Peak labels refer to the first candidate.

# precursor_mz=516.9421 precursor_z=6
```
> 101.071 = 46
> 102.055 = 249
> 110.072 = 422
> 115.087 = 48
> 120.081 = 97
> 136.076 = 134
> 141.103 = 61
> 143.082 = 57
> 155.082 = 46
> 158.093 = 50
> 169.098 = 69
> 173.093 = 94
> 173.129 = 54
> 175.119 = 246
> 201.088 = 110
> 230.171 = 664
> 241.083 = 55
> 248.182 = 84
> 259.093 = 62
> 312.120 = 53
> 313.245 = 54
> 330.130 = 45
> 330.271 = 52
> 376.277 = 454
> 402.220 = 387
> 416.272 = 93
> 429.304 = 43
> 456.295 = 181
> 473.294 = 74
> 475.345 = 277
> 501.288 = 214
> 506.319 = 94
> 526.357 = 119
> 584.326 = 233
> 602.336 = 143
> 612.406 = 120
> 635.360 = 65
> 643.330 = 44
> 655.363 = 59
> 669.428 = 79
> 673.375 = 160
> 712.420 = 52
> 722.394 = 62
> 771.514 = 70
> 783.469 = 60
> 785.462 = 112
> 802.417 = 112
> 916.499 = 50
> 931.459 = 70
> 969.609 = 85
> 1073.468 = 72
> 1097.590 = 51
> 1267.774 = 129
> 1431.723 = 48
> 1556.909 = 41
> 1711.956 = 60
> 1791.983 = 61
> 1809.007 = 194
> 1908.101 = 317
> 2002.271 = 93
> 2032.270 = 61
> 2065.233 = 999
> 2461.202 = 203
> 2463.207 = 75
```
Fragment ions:
y1 +K[TMT6plex]: 376.28
y2 +V: 475.35
y3 +H: 612.41
y4 +G: 669.43
y5 +N: 783.47
y8 +GQE: 1097.59
y12: 1711.96
y13 +P: 1809.01
b2 +[TMT6plex]-GD: 402.22
b3 +V: 501.29
b4 +T: 602.34
b5 +A: 673.38
b6 +E: 802.42
b7 +E: 931.46
y13-NH3: 1791.98
b4-H2O: 584.33
b5-H2O: 655.36
a3: 473.29
int(AEE-H2O): 312.12
int(AEE): 330.13
int(PAK[TMT6plex]): 526.36
int(PAK[TMT6plex]AN[Deamidated]): 712.42
immonium Q: 101.07
immonium E: 102.06
immonium H: 110.07
cleaved tag: 230.17
Proposed peptide: [TMT6plex]-GDVTAEEAAGASPAK[TMT6plex]AN[Deamidated]GQENGHVK[TMT6plex]
Confidence: 90%
Also possible: none found
PTMs: a TMT 6/10/11-plex tag on the N-terminus, a TMT 6/10/11-plex tag on K15, deamidation on N17 and a TMT 6/10/11-plex tag on K25 | Elemental formula: C122[13C]12H217N34[15N]3O46 | Explained intensity: 51% | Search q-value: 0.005 | Protein: MARCKS-related protein (MARCKSL1, P49006) | Organism: Homo sapiens | Measured neutral mass: 3095.609 Da

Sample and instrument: The sample comes from Homo sapiens. Conditions of this sample: strain: iPSC line with NKX2-1 GFP and SFTPC tdTomato reporters; material: iPSC-derived alveolar epithelial type 2 cells; genotype: doxycycline-inducible KRAS G12D in AAVS1; extract: whole proteome; tmt mix: doxycycline vs vehicle. Protease used: trypsin. The data come from Q Exactive HF-X. Fragment peaks have been charge-reduced to 1+ wherever their charge could be determined.